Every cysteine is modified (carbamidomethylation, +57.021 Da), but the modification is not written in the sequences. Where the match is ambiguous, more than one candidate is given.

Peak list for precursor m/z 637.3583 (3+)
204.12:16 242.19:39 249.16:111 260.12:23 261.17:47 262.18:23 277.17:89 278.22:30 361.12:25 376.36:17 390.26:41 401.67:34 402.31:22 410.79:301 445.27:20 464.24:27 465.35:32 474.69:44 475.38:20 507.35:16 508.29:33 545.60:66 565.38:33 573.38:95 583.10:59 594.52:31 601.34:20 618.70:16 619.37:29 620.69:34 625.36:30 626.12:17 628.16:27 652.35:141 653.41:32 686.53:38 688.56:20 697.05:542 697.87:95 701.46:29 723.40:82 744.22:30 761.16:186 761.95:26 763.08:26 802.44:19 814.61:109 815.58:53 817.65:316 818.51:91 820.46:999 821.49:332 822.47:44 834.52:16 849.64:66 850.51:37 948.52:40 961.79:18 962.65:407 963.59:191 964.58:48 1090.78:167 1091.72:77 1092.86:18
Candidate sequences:
1. YLIKPAYLKPASTTSTR, 99%
Modifications: none
Molecular formula: C88H144N22O25
Calculated monoisotopic mass: 1909.0673 Da
Mass error: -7.4 ppm
Backbone bonds with an ion: 11 of 16
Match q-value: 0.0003
Protein: Uncharacterized protein (CHLRE_08g368850v5, A8J460)
Species: Chlamydomonas reinhardtii
Precursor neutral mass: 1909.053 Da
Assigned peaks:
204.12 16 none
242.19 39 none
249.16 111 a(2)
260.12 23 none
261.17 47 none
262.18 23 none
277.17 89 b(2)
278.22 30 none
361.12 25 none
376.36 17 none
390.26 41 b(3)
401.67 34 none
402.31 22 none
410.79 301 y(8)++
445.27 20 none
464.24 27 y(4)
465.35 32 none
474.69 44 none
475.38 20 none
507.35 16 none
508.29 33 none
545.60 66 none
565.38 33 y(5)
573.38 95 none
583.10 59 none
594.52 31 b(10)++
601.34 20 none
618.70 16 none
619.37 29 none
620.69 34 none
625.36 30 none
626.12 17 none
628.16 27 none
652.35 141 y(6)
653.41 32 y(6) 13C
686.53 38 b(6)
688.56 20 none
697.05 542 y(13)++
697.87 95 none
701.46 29 none
723.40 82 y(7)
744.22 30 none
761.16 186 y(14)++
761.95 26 none
763.08 26 none
802.44 19 none
814.61 109 none
815.58 53 none
817.65 316 y(15)++
818.51 91 none
820.46 999 y(8)
821.49 332 y(8) 13C
822.47 44 none
834.52 16 none
849.64 66 b(7)
850.51 37 b(7) 13C
948.52 40 y(9)
961.79 18 none
962.65 407 b(8)
963.59 191 b(8) 13C
964.58 48 none
1090.78 167 b(9)
1091.72 77 b(9) 13C
1092.86 18 none

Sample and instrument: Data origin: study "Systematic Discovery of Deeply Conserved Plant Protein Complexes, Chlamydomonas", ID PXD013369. The sample originates from Chlamydomonas reinhardtii. Sample details: run type: fraction series; strain: UTEX 2337 (cell wall-less); material: whole cells; extract: nuclear extract (CelLytic PN kit); method: size exclusion fractionation (BioSep-SEC-s4000), Orbitrap Fusion; fraction: 34. Proteolysis was carried out with trypsin. Fragment masses are of low resolution, good to about 0.5 m/z.